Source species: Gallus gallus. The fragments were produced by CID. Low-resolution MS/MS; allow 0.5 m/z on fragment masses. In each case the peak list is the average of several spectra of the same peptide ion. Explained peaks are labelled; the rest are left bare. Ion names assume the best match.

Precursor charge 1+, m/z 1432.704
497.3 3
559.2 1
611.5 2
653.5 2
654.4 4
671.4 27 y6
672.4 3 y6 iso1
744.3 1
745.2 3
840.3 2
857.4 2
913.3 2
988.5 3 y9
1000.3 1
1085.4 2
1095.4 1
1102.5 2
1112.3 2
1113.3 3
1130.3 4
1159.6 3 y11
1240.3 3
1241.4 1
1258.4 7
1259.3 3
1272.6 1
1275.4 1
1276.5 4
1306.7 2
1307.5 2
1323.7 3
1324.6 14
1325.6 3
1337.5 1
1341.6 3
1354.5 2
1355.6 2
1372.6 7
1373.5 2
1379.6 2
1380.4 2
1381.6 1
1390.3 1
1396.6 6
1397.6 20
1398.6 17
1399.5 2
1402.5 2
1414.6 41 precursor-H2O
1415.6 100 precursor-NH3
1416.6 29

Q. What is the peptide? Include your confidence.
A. C[+57.0215]IGNMGEPASLKR
Estimated probability: 99%
Other possibilities: none close